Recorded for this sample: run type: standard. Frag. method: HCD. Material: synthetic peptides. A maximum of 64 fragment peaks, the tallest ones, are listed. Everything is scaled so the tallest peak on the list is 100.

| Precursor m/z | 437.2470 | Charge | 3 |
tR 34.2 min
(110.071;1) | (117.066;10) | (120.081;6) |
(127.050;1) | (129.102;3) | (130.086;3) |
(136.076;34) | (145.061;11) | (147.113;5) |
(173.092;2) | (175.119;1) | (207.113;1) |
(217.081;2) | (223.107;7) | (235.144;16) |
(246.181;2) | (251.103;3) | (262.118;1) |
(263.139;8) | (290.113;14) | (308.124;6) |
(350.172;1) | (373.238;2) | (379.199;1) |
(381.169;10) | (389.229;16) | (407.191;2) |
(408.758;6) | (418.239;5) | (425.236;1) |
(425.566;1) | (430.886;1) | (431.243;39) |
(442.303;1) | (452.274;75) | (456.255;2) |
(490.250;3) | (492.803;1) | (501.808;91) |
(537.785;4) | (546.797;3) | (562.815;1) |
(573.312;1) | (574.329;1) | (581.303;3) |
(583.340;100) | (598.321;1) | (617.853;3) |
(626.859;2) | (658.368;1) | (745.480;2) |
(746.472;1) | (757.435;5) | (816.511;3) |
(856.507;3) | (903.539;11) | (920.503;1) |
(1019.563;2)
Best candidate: GSYVSAFRPVVK
Match confidence: 0.99
PTMs: none
Monoisotopic mass: 1308.7190 Da
Precursor mass error: +0.1 ppm
Measured neutral mass: 1308.719 Da
Marked peaks:
147.113,y1
246.181,y2
442.303,y4
745.480,y6
373.238,y6^2
816.511,y7
408.758,y7^2
903.539,y8
452.274,y8^2
501.808,y9^2
583.340,y10^2
389.229,y10^3
626.859,y11^2
418.239,y11^3
145.061,b2
308.124,b3
407.191,b4
129.102,y1-H2O
130.086,y1-NH3
492.803,y9-H2O^2
574.329,y10-H2O^2
617.853,y11-H2O^2
127.050,b2-H2O
290.113,b3-H2O
573.312,b11-H2O^2
117.066,a2
379.199,a4
431.243,p-H2O^3
223.107,int(SY-CO)
235.144,int(YV-CO)
251.103,int(SY)
263.139,int(YV)
350.172,int(SYV)
120.081,imm F
136.076,imm Y